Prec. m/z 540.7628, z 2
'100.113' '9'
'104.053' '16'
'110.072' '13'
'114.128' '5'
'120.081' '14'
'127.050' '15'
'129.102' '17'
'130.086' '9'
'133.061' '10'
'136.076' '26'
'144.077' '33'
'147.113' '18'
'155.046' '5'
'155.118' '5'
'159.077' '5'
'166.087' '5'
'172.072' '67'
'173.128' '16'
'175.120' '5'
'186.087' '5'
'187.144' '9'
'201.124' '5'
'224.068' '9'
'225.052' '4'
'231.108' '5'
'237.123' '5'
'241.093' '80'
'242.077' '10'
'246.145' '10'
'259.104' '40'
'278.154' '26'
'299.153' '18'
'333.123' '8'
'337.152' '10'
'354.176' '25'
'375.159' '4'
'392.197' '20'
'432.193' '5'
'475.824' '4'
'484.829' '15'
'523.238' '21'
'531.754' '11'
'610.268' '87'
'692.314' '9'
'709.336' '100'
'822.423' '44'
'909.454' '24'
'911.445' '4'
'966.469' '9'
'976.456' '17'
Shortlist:
#1 NGSIVSMNMK (very high, 99%)
Chemical formula: C43H77N13O15S2
Theoretical neutral mass: 1079.5104 Da
Error: +0.6 ppm
Backbone bonds with an ion: 9 of 9
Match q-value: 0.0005
Organism: Mus musculus
Residues the ladder does not order: none
Annotation:
'100.113' '9' (?)
'104.053' '16' (Imm-M)
'110.072' '13' (?)
'114.128' '5' (?)
'120.081' '14' (?)
'127.050' '15' (?)
'129.102' '17' (y1-18)
'130.086' '9' (y1-17)
'133.061' '10' (?)
'136.076' '26' (?)
'144.077' '33' (a2)
'147.113' '18' (y1)
'155.046' '5' (b2-17)
'155.118' '5' (?)
'159.077' '5' (?)
'166.087' '5' (?)
'172.072' '67' (b2)
'173.128' '16' (int(SI-28))
'175.120' '5' (?)
'186.087' '5' (?)
'187.144' '9' (?)
'201.124' '5' (int(SI))
'224.068' '9' (?)
'225.052' '4' (?)
'231.108' '5' (a3)
'237.123' '5' (?)
'241.093' '80' (b3-18)
'242.077' '10' (b3-17)
'246.145' '10' (?)
'259.104' '40' (b3)
'278.154' '26' (y2)
'299.153' '18' (?)
'333.123' '8' (int(SMN))
'337.152' '10' (?)
'354.176' '25' (b4-18)
'375.159' '4' (?)
'392.197' '20' (y3)
'432.193' '5' (int(VSMN))
'475.824' '4' (?)
'484.829' '15' (?)
'523.238' '21' (y4)
'531.754' '11' (prec-18^2)
'610.268' '87' (y5)
'692.314' '9' (y6-17)
'709.336' '100' (y6)
'822.423' '44' (y7)
'909.454' '24' (y8)
'911.445' '4' (?)
'966.469' '9' (y9)
'976.456' '17' (?)

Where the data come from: Source species: Mus musculus. The sample: material: brain. Digest: trypsin. The instrument in this experiment was Q Exactive.